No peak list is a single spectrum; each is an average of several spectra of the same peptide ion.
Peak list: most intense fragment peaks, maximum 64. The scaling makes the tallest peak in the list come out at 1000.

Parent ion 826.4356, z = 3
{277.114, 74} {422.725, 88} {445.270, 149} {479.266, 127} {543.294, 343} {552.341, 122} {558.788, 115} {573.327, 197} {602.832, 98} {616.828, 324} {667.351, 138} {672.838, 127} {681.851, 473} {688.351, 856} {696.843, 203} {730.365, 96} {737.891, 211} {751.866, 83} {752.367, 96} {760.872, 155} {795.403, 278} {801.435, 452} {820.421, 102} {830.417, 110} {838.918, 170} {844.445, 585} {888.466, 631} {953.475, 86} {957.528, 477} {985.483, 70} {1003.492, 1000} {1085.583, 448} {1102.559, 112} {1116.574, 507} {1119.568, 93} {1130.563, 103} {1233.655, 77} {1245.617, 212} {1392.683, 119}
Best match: GLGKPVEYLQFELDSLDQNLAK
How sure: confident, 99%
PTMs: none
Molecular formula: C112H177N27O36
Monoisotopic mass: 2476.2850 Da
Intensity explained: 88%
Fragment matches: 277.114 = int. FE; 422.725 = b8++; 445.270 = y4+; 479.266 = b9++; 543.294 = b10++; 552.341 = b6+; 558.788 = y10++; 573.327 = y5+; 616.828 = b11++; 672.838 = b12-NH3++; 688.351 = y6+; 696.843 = y12++; 730.365 = int. PVEYLQ; 737.891 = b13++; 751.866 = y13-H2O++; 752.367 = y13-H2O++ isotope; 760.872 = y13++; 795.403 = b14++; 801.435 = y7+; 820.421 = parent-H2O+++; 838.918 = b15++; 844.445 = b8+; 888.466 = y8+; 957.528 = b9+; 985.483 = y9-H2O+; 1003.492 = y9+; 1085.583 = b10+; 1116.574 = y10+; 1130.563 = b20++; 1245.617 = y11+; 1392.683 = y12+

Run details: The sample under study is from Zea mays. These are CID spectra.